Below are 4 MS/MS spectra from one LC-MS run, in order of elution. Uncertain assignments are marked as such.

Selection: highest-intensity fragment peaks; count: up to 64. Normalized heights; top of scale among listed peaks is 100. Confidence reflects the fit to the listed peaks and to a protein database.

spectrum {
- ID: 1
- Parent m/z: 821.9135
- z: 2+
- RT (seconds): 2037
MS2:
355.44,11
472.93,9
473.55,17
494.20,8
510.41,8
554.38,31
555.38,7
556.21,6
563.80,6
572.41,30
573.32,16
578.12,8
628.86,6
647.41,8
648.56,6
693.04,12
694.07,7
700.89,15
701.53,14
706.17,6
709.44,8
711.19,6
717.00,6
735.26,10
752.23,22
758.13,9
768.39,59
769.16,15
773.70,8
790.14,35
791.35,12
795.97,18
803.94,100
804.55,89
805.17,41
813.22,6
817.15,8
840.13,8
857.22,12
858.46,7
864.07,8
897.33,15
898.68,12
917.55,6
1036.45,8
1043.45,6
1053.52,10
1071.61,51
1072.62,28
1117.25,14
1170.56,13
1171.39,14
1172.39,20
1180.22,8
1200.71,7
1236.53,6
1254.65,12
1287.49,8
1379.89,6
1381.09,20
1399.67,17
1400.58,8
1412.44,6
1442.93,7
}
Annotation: y4 at 473.55, y7 at 768.39, y8 at 897.33, y9 at 1071.61, y10 at 1172.39, y12^2 at 700.89, b10 at 1170.56, b12 at 1399.67, b11-NH3 at 1254.65, a9 at 1043.45, b5-H2O or y5-H2O at 554.38, y5 or b5 at 572.41, b9-H2O or y9-H2O at 1053.52, y9+i at 1072.62
Potential peptides:
* ELNNTC[+71.0371]EPVVTQPK: 0.90
Organism: Homo sapiens

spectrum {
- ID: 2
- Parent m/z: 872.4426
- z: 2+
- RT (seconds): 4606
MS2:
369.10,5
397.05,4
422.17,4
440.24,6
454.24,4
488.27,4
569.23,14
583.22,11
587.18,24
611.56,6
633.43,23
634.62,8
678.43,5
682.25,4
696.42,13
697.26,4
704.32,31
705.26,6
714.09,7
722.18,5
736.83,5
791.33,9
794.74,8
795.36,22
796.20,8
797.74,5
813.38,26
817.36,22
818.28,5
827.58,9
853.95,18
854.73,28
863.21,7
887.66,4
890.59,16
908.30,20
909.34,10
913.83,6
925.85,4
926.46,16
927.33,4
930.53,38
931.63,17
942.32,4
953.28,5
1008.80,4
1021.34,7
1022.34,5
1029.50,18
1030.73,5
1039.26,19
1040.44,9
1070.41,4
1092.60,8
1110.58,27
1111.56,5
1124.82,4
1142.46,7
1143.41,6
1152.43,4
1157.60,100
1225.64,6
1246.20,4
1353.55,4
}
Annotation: y5 at 633.43, y6 at 704.32, y7 at 817.36, y8 at 930.53, y9 at 1029.50, b4 at 488.27, b7 at 813.38, b8 at 926.46, b10 at 1110.58, b11 at 1225.64, b5-H2O at 583.22, b6-H2O at 696.42, b7-H2O at 795.36, b10-H2O at 1092.60, y5+i at 634.62, y6+i at 705.26, b7-H2O+i at 796.20, y7+i at 818.28, b8+i at 927.33, y8+i at 931.63, b10+i at 1111.56
Potential peptides:
* EQDDLLVLLADQDQK at M+1: 0.90
Mods: none; Organism: Homo sapiens; Order not shown by the fragments: E1-D4, Q12-K15

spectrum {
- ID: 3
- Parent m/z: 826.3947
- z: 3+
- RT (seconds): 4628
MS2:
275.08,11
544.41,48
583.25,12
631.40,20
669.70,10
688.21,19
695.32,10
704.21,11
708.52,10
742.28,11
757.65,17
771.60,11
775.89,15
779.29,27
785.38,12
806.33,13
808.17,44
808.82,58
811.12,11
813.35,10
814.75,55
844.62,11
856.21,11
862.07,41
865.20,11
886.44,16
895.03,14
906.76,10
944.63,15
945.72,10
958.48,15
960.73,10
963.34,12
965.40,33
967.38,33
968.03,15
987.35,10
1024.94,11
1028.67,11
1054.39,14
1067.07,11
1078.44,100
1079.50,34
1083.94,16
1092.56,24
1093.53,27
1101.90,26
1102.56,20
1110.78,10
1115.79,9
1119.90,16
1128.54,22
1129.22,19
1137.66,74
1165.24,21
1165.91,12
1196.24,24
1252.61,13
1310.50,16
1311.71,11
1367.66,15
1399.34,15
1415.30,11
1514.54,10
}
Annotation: y3 at 275.08, y6 at 544.41, y7 at 631.40, y8 at 688.21, y9 at 862.07, y10 at 963.34, y14 at 1399.34, y18^2 at 906.76, b8 at 779.29, b10 at 965.40, b11 at 1078.44, b12^2 at 583.25, b13 at 1252.61, b14 at 1367.66, b15 at 1514.54, b15^2 at 757.65, b16^2 at 808.82, b19^2 at 967.38, b22^2 at 1101.90, b23^2 at 1137.66, b24^2 at 1165.91, b17-H2O^2 at 886.44, b19-H2O^2 at 958.48, b23-H2O^2 at 1128.54, b11+i at 1079.50
Potential peptides:
* PIGPDDAIDALSSDFTC[+71.0371]GSPTAAGK: 0.90
Organism: Homo sapiens

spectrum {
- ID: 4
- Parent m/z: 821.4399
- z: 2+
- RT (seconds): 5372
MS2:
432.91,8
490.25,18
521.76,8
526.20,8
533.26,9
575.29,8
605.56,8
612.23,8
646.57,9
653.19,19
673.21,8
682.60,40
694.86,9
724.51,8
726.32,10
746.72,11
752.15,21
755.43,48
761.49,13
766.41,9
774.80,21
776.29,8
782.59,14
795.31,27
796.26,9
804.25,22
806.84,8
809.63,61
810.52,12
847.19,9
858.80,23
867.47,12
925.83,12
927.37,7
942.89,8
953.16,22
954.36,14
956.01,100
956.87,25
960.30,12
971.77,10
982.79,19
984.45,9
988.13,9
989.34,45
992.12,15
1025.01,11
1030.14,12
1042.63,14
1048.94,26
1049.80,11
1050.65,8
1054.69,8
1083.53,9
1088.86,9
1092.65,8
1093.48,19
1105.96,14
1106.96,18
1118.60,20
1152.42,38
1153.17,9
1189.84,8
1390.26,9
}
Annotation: y4 at 490.25, y5 at 653.19, y6 at 766.41, y7 at 867.47, b6 at 612.23, b9 at 989.34, b10 at 1152.42
Potential peptides:
* LAQEGIYTLYPFIN: 0.65
* anything else: 0.35

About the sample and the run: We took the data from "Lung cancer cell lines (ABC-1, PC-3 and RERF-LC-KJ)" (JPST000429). Organism: Homo sapiens. Sample conditions: strain: ABC-1; material: cells; health: lung adenocarcinoma. The proteins were cleaved with trypsin. Instrument used: LTQ Orbitrap. Fragmentation used: CID. Fragment m/z values are accurate only to about 0.5.